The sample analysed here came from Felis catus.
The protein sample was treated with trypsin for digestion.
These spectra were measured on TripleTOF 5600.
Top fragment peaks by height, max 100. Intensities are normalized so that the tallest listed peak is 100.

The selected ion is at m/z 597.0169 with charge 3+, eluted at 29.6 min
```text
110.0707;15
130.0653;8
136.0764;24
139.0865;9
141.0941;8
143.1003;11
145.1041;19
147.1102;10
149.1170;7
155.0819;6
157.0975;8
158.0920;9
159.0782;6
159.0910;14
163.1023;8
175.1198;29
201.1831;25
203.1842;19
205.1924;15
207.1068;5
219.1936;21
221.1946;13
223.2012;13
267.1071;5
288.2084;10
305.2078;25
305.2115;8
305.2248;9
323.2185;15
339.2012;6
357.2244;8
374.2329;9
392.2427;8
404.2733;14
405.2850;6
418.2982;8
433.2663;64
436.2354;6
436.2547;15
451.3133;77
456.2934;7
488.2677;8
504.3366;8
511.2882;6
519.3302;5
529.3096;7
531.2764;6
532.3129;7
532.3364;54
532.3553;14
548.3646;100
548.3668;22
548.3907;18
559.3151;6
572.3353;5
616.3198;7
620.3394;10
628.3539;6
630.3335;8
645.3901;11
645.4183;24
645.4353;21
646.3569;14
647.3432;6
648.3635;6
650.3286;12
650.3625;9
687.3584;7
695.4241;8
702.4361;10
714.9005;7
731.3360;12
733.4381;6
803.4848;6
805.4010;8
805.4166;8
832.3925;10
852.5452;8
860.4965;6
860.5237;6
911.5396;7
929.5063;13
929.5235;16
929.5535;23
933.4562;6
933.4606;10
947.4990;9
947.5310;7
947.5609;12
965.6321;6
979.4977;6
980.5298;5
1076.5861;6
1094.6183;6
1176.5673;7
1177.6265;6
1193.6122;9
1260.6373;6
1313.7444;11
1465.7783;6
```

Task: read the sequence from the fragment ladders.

Since the precursor at m/z 597.0169 has charge 3+, its neutral mass is 1788.029 Da.

Beginning at water plus a proton (19.018), read the y ions from the C-terminus:
y1 451.3133: +432.2955 = K(+304.21)
y2 548.3668: +97.0535 = P
y3 695.4241: +147.0573 = F
MH+ minus the last y ion: 1093.61 = a gap, left open

The b series is read from the N-terminus and starts from a proton (1.007):
b1 433.2663: +432.2590 = Q with the terminal +304.21
b2 532.3364: +99.0701 = V
b3 645.4183: +113.0819 = L/I
b4 702.4361: +57.0178 = G
b5 803.4848: +101.0487 = T
b6 860.5237: +57.0389 = G
b7 947.5609: +87.0372 = S
b8 1094.6183: +147.0574 = F
Last b ion to MH+ minus water: 676.41 = a gap, left open

Assigned peptide (+304.21)-QVIGTGSFFPK(+304.21), theoretical mass 1788.040 Da. These steps cannot tell L from I.

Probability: 0.99
Identified fragments: 305.2115: tag ion, 433.2663: b1, 451.3133: y1, 504.3366: a2, 532.3364: b2, 548.3668: y2, 620.3394: y9-H2O^2, 645.4183: b3, 695.4241: y3, 702.4361: b4, 803.4848: b5, 860.5237: b6, 911.5396: y5-H2O, 929.5235: b7-H2O, 929.5535: y5, 947.5609: b7, 1076.5861: b8-H2O, 1094.6183: b8